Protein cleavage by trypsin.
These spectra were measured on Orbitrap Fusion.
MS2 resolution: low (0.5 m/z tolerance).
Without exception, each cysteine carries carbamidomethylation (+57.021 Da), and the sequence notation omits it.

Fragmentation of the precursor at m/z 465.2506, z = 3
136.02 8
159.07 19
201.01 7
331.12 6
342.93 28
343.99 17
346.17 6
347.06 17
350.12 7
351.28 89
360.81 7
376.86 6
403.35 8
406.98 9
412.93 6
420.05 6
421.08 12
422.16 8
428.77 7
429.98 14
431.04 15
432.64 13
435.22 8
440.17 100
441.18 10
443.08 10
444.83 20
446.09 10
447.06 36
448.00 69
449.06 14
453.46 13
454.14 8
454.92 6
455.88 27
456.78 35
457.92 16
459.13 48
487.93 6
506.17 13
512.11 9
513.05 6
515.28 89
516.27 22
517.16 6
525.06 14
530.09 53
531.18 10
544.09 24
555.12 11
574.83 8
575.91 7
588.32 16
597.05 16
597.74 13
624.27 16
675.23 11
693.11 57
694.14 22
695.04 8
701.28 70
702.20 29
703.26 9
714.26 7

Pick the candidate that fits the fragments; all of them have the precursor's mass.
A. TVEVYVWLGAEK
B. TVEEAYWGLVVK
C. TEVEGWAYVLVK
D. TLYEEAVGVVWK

Candidate B: TVEEAYWGLVVK. Series b and y, matched ions: 6 for A, 10 for B, 6 for C and 4 for D.

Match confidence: secure, 99%
Peak assignments: 136.02 = immonium Y, 159.07 = immonium W, 201.01 = b(2), 347.06 = b(6)²⁺, 351.28 = y(6)²⁺, 431.04 = b(7)-H2O²⁺ or a(4), 432.64 = y(7)²⁺, 440.17 = b(7)²⁺ or y(4)-H2O, 512.11 = b(5)-H2O, 515.28 = y(5), 516.27 = y(5) M+1, 525.06 = b(9)²⁺, 530.09 = b(5), 531.18 = b(5) M+1, 574.83 = b(10)²⁺, 597.05 = y(10)²⁺, 624.27 = b(11)²⁺, 693.11 = b(6), 694.14 = b(6) M+1, 701.28 = y(6), 702.20 = y(6) M+1